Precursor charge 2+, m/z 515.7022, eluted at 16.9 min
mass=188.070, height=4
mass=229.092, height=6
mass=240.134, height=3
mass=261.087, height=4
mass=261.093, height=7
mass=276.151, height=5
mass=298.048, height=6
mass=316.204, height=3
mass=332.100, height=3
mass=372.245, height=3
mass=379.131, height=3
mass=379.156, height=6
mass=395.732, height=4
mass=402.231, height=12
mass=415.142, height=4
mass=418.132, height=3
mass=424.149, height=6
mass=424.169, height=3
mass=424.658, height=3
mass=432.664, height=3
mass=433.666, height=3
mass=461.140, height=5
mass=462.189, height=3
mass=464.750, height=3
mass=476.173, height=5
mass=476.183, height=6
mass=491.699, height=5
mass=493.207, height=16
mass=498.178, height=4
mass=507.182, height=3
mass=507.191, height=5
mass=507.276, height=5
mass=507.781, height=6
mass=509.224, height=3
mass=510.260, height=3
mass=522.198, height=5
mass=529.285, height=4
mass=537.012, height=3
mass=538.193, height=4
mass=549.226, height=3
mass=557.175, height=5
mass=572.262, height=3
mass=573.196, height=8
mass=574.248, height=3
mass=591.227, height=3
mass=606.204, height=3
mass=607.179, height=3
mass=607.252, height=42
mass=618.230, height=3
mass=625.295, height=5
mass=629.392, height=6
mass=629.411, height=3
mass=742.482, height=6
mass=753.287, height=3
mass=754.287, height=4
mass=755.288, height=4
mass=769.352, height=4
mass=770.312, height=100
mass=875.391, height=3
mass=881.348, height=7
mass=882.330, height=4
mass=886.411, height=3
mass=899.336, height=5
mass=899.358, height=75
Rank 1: MEYNNCEK - 0.99
Mods: none; Formula: C41H63N11O16S2; Monoisotopic mass: 1029.3896 Da; Precursor mass error: +0.3 ppm; Explained intensity: 59%; Bond coverage: 5 of 7; Organism: Candidatus Lokiarchaeum
Assignments: y2 +EK = 276.151 | y4 +NC = 493.207 | y5 +N = 607.252 | y6 +Y = 770.312 | y7 +E = 899.358 | b2 +ME = 261.093 | b3 +Y = 424.149 | b4 +N = 538.193 | y4-NH3 = 476.183 | y6-NH3 = 753.287 | y7-H2O = 881.348 | y7-NH3 = 882.330 | precursor-NH3^2 = 507.191 | internal-NN = 229.092 | internal-NNC = 332.100

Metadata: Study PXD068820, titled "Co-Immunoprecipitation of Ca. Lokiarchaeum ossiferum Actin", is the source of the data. This sample is of Candidatus Lokiarchaeum ossiferum origin. Conditions of this sample: material: formaldehyde-crosslinked cell lysate; treatment: anti-Lokiactin antibody pull-down; extract: immunoprecipitation, on-bead digest. Proteins were subjected to digestion with trypsin. The data come from timsTOF HT.